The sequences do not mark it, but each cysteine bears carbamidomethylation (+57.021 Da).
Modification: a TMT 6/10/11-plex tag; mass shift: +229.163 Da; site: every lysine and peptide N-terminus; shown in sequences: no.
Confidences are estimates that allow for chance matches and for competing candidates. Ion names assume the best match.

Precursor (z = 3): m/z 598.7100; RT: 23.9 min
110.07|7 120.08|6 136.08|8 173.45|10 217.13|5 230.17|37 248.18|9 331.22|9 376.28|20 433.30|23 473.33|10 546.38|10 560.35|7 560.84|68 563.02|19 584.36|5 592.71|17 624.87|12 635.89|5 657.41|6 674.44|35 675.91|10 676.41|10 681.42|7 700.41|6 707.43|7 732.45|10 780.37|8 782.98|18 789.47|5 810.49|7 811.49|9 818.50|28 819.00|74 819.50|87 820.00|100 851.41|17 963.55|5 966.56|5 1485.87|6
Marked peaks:
ion	m/z
y1 +K	376.28
y2 +G	433.30
y3 +L	546.38
y4 +Q	674.44
y5 +D	789.47
y8++ +GKF	675.91
y9++ +L	732.45
b1 +T	331.22
b6++	560.84
b7++ +Q	624.87
b8++ +L	681.42
y4-NH3	657.41
a3	473.33
p-H2O+++	592.71
imm F	120.08
whole tag	230.17
y8++ M+1	676.41
Best candidate: TLGKFDQLGK (99%)
Mods: only the fixed ones; Formula: C74[13C]12H143N16[15N]3O21; Mass error: +3.5 ppm; Intensity explained: 39%; Organism: Homo sapiens; Neutral mass: 1793.108 Da

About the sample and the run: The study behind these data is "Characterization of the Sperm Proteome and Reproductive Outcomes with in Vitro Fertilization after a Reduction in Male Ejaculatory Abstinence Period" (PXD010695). This sample is of Homo sapiens origin. The study asks why semen from a short ejaculatory abstinence gives better sperm quality and IVF outcomes. Normal men gave a semen sample after 3–7 days of abstinence and a second one after 1–3 hours, and sperm proteomes and protein lysine modifications were compared between the two abstinence periods. Conditions of this sample: material: sperm from semen; clinical group: normal. Proteolysis: trypsin. Spectra were recorded on Orbitrap Fusion using HCD fragmentation.